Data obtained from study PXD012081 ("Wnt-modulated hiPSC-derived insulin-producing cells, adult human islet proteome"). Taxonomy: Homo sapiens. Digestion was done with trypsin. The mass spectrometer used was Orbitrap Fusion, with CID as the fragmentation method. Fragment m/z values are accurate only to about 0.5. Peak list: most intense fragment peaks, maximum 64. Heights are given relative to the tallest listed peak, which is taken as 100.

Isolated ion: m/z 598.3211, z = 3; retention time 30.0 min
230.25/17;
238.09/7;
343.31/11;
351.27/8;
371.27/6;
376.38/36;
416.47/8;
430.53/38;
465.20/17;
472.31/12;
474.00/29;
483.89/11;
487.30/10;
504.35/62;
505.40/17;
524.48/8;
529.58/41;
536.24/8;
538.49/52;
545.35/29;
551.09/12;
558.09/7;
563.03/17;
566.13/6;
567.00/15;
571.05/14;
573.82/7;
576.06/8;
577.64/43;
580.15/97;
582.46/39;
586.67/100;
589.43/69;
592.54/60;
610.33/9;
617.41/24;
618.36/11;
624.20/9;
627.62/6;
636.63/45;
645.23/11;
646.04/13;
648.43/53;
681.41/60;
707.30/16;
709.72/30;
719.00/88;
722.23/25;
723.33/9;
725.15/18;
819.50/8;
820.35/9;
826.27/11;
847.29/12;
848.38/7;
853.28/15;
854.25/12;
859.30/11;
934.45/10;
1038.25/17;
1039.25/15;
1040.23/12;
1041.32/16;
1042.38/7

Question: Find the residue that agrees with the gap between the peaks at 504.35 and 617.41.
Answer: Difference 113.06, in line with leucine or isoleucine (L/I) (residue mass 113.08).

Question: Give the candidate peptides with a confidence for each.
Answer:
- [+229.1629]-DYVDHSETLQK[+229.1629]: 99%

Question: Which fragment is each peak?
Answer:
- 376.38: y1
- 504.35: y2
- 617.41: y3
- 934.45: y6
- 536.24: y7^2+
- 725.15: y10^2+
- 483.89: y10^3+
- 722.23: b4
- 859.30: b5
- 430.53: b5^2+
- 474.00: b6^2+
- 538.49: b7^2+
- 645.23: b9^2+
- 709.72: b10^2+
- 487.30: y2-NH3
- 592.54: prec-H2O^3+
- 505.40: y2 isotope
- 618.36: y3 isotope
- 723.33: b4 isotope

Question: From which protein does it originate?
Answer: Transcription termination factor 3, mitochondrial (MTERF3, Q96E29), residues 148 to 158.

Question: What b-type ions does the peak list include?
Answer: b4, b5, b6, b7, b9 and b10.

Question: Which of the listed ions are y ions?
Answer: y1, y2, y3, y6, y7 and y10.

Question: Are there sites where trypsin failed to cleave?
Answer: Missed sites: 0.